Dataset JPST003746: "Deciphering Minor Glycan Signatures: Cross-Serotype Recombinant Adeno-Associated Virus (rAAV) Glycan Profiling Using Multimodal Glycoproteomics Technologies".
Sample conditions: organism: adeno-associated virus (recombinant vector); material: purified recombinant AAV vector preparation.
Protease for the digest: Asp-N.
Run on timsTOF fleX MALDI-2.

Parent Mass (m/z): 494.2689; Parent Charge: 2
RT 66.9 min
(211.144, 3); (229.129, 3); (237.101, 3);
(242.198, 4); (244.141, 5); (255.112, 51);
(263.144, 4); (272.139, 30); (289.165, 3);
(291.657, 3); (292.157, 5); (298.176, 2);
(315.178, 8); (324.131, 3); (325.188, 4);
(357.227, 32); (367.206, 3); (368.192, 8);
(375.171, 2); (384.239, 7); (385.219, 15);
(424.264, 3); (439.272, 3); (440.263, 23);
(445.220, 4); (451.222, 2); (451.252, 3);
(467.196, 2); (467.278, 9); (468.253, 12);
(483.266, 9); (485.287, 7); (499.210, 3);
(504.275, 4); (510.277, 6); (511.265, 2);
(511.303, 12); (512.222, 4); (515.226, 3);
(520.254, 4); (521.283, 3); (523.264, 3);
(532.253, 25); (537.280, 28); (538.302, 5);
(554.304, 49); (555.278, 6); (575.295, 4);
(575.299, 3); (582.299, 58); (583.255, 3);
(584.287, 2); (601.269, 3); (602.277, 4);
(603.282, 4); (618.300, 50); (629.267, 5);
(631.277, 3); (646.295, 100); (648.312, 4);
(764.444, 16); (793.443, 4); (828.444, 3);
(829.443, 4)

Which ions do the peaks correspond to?
272.139 [b2] | 385.219 [b3] | 532.253 [b4] | 646.295 [b5] | 255.112 [b2-NH3] | 367.206 [b3-H2O] | 368.192 [b3-NH3] | 468.253 [b4-CH4SO] | 515.226 [b4-NH3] | 582.299 [b5-CH4SO] | 629.267 [b5-NH3] | 244.141 [a2] | 357.227 [a3] | 618.300 [a5] | 325.188 [int(NPL)] | 375.171 [int(LM[+15.9949]N)]

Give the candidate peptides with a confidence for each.
DRLM[+15.9949]NPLI (0.95)

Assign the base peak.
Identity of m/z 646.295: b5 - the first 5 residues (DRLMN), charge 1+.

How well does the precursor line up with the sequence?
The m/z should be 494.2682 in theory, so the error is +1.4 ppm.